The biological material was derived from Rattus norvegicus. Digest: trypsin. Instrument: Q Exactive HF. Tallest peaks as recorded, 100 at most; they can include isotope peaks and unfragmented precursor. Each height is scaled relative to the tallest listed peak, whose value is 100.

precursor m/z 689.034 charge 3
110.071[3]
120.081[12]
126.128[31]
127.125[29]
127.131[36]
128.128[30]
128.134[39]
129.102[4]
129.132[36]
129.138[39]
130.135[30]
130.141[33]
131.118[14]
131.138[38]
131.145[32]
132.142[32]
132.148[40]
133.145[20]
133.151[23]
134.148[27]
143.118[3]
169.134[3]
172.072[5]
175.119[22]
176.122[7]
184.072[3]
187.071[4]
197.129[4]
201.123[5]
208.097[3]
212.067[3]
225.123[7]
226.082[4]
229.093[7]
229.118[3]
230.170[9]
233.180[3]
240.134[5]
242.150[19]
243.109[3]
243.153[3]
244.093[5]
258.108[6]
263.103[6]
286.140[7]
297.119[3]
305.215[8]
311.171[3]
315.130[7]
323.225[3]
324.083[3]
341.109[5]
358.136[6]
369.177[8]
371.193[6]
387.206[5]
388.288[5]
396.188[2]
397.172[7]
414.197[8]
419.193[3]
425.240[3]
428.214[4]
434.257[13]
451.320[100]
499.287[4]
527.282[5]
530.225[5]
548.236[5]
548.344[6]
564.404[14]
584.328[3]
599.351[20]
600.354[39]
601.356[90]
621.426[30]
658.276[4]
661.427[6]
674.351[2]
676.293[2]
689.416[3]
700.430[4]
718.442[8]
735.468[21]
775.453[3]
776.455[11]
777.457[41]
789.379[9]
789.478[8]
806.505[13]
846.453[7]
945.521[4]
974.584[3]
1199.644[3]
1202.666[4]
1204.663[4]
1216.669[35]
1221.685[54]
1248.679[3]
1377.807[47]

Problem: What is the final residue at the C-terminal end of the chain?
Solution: K, that is, lysine.

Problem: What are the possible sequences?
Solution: IQEGVFDINNEANGIK(tmtpro) (almost certain)

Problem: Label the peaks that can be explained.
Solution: 451.32 = y1 +K(tmtpro), 564.40 = y2 +I, 621.43 = y3 +G, 735.47 = y4 +N, 806.51 = y5 +A, 242.15 = b2 +IQ, 371.19 = b3 +E, 428.21 = b4 +G, 527.28 = b5 +V, 674.35 = b6 +F, 789.38 = b7 +D, 718.44 = y4-NH3, 789.48 = y5-NH3, 225.12 = b2-NH3, 499.29 = a5, 243.11 = ANG internal, 286.14 = EGV internal, 297.12 = QEG-H2O internal, 315.13 = QEG internal, 358.14 = NNE internal, 414.20 = QEGV internal, 419.19 = GVFD internal, 120.08 = imm(F), 305.22 = cleaved tag, 126.13 = reporter, 127.13 = reporter, 127.13 = reporter, 128.13 = reporter, 128.13 = reporter, 129.13 = reporter, 129.14 = reporter, 130.14 = reporter, 130.14 = reporter, 131.14 = reporter, 131.15 = reporter, 132.14 = reporter, 132.15 = reporter, 133.15 = reporter, 133.15 = reporter, 134.15 = reporter, 243.15 = b2 iso1

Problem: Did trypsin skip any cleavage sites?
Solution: It has none.